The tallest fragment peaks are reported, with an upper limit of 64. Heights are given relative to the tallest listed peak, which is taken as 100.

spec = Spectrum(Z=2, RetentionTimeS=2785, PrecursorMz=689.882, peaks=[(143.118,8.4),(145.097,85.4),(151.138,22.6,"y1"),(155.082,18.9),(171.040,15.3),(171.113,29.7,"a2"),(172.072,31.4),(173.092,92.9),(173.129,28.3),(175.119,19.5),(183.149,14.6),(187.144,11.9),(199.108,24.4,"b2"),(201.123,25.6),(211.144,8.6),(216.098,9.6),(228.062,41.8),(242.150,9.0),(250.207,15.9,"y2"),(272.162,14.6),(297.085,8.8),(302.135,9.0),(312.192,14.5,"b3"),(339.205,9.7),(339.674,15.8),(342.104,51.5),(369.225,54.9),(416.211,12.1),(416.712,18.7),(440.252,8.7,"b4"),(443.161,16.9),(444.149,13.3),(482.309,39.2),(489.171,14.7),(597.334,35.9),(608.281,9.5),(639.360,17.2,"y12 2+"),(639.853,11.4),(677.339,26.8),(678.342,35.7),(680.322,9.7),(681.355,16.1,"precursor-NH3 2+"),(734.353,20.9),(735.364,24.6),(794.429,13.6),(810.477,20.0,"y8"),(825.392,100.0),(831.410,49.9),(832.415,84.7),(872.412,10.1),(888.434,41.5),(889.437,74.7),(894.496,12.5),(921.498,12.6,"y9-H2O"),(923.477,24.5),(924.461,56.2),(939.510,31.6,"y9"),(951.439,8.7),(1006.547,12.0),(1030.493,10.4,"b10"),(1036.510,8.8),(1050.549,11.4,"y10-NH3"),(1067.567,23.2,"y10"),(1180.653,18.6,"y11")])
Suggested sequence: TPLQESATMAVVK[Label:2H(4)] [99%]
Chemical formula: C59H99[2H]4N15O20S | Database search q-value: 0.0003 | Order taken from the database: S6-A10

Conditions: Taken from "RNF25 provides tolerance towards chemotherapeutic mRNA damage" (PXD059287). Organism: Homo sapiens. Experimental condition: strain: HAP1; material: cells; dose: 5 µM; time: 4 hours; extract: diGly (ubiquitin remnant) peptide enrichment. Cleavage enzyme: trypsin. Which instrument and fragmentation? Q Exactive Plus and HCD.